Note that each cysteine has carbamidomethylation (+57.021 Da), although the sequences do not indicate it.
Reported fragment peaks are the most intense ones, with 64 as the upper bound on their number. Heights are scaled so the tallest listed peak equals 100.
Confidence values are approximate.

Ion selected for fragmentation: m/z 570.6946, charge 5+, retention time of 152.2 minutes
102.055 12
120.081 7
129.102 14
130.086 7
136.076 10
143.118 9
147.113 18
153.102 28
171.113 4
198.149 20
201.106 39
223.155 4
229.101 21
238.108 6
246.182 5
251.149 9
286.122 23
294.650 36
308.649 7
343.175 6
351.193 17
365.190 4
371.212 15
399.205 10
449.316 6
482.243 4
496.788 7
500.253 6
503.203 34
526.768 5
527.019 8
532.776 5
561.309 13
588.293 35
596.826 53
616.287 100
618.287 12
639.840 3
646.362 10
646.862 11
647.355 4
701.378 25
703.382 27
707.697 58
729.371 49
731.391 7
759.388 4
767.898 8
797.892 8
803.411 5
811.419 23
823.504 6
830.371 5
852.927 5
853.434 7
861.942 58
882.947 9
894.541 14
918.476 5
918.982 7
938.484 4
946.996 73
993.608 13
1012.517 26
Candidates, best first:
* ARDCLIPMGITSENVAERFGISREK (prob. 99%)
PTMs: only the fixed ones
Molecular formula: C120H201N37O39S2
Error: +1.5 ppm
Share of listed intensity explained: 74%
Cleavages seen: 15 of 24
Protein match: 3-ketoacyl-CoA thiolase, peroxisomal (ACAA1, P09110)
Residues: 174-198
Neutral mass: 2848.437 Da
Residues the ladder does not order: A1-D3, G9-I10, R18-E24
What each peak is:
616.287,b5
946.996,y17++
861.942,y15++
707.697,y19+++
596.826,y10++
729.371,b6
201.106,int PM-CO
588.293,a5
503.203,b4
703.382,y12++
1012.517,y18++
701.378,a6
286.122,int PMG
811.419,y14++
229.101,int PM
147.113,y1
129.102,y1-H2O
561.309,y9++
102.055,imm. E
646.862,y11++ iso1
399.205,int IPMG
646.362,y11++
143.118,int GI-CO
767.898,y13++
130.086,y1-NH3
853.434,y15-NH3++
120.081,imm. F
496.788,y8++
308.649,b5++
500.253,int PMGIT
343.175,b3
938.484,y17-NH3++
171.113,int GI
365.190,b6++
759.388,y13-NH3++

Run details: Origin (species): Homo sapiens. Sample conditions: method: Q Exactive, LC-MS/MS. The enzyme used for digestion was trypsin. For these spectra the fragmentation method was HCD.